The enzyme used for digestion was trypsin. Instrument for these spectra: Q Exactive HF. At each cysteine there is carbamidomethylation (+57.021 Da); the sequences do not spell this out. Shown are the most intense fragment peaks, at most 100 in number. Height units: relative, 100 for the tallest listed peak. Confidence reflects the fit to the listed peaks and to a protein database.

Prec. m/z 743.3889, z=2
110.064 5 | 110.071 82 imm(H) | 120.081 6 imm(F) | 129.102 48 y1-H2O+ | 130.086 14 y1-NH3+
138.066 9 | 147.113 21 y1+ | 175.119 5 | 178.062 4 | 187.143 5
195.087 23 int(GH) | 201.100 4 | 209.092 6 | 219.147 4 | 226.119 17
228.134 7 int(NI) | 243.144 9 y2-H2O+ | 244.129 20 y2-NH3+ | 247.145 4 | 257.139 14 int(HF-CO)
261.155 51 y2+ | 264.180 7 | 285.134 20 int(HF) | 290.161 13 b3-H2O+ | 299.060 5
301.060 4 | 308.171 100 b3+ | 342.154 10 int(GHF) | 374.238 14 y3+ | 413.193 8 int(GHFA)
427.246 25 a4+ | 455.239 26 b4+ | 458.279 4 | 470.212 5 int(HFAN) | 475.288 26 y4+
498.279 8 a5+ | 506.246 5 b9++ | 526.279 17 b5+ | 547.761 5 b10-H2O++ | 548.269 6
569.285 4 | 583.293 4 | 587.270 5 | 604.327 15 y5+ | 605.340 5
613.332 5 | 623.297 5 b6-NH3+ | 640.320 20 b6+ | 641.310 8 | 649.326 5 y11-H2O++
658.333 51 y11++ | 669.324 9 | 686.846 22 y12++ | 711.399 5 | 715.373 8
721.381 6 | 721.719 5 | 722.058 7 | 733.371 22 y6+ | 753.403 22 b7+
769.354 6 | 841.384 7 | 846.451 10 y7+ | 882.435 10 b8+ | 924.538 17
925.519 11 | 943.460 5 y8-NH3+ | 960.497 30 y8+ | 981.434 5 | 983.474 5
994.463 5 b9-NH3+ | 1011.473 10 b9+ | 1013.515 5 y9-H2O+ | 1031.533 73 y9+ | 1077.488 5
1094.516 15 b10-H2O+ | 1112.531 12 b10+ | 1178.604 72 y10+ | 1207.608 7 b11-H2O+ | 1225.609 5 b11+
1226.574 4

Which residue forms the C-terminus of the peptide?
Lysine (K).

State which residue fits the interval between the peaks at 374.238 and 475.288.
The gap equals 101.050 and corresponds to threonine (T), which has a residue mass of 101.048.

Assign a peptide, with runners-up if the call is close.
1. IGHFANIEETLNK	99%

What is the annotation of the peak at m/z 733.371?
The signal at m/z 733.371 is annotated y6+: the last 6 residues (EETLNK), charge 1+.